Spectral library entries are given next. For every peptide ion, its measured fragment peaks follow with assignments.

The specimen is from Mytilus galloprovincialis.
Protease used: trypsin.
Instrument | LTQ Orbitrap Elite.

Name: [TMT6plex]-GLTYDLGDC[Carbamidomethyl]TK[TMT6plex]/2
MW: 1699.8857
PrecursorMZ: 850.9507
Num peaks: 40
188.160 61
230.170 446 whole tag
251.248 999
255.261 723
257.255 599
259.262 48
261.268 820
287.191 154 b_1
345.194 30
372.281 144 a_2
376.275 107 y_1
400.274 109 b_2
446.239 27
473.322 29 a_3
477.318 39 y_2
501.322 90 b_3
636.388 71 a_4
637.353 170 y_3
664.377 59 b_4
752.369 44 y_4
779.399 411 b_5
809.399 128 y_5
892.479 54
922.465 186
949.499 30
1037.503 71 y_7
1038.484 32
1064.516 153
1200.540 78
1225.539 28
1301.585 49
1392.616 29
1471.671 49
1525.698 32
1542.702 81
1543.710 326
1545.714 116
1546.717 136
1558.702 27
1700.858 94
Conf.: firm